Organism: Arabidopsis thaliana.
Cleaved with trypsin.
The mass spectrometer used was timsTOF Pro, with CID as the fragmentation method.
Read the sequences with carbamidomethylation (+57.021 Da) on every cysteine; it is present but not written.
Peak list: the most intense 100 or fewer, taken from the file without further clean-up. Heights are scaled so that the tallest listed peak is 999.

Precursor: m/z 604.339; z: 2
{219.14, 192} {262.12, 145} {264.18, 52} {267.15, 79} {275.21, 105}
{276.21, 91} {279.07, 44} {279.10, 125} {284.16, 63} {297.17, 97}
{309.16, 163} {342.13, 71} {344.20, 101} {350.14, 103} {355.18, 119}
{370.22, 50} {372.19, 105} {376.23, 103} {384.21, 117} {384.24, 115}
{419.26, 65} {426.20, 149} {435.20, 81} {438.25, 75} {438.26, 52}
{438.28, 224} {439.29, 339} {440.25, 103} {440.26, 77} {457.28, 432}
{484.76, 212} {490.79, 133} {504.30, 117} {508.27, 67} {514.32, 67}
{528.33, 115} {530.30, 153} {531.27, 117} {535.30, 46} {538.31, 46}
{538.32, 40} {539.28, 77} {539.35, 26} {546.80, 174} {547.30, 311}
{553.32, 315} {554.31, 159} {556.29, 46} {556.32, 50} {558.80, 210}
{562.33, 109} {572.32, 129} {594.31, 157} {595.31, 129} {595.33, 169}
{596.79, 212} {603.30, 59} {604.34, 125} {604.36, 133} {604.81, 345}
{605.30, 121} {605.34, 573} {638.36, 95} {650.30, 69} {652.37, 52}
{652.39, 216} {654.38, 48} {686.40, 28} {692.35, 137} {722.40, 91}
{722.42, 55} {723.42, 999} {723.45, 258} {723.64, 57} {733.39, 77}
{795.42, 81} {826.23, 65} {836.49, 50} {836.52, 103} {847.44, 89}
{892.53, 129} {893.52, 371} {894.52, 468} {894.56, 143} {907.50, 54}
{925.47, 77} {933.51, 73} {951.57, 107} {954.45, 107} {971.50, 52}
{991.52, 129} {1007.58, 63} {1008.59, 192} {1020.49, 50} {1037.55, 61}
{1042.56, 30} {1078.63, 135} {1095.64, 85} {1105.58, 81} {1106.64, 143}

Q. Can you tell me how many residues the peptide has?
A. Peptide length = 11 residues.

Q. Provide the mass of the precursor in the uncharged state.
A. That works out to 1206.663 Da: (m/z − 1.00728) × 2.

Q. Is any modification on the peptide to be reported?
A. Yes (deamidation on N8).

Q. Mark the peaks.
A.
mz,ion
275.21,y2 +KK
438.26,y3 +Y
652.37,y5 +VN[Deamidated]
723.42,y6 +A
836.49,y7 +I
893.52,y8 +G
372.19,b4
556.32,b6 +IA
538.31,b6-H2O
539.28,b6-NH3
638.36,b7-NH3
595.33,parent-H2O²⁺
604.34,parent²⁺

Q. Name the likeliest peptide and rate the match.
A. LSNGIAVN[Deamidated]YKK
How sure: 0.95

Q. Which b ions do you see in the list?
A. b4 and b6.

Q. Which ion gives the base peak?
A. m/z 723.42 is assigned as y6, that is, the last 6 residues (AVNYKK), charge 1+.

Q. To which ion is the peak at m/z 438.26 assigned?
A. The ion at m/z 438.26 is y3, corresponding to the last 3 residues (YKK), charge 1+.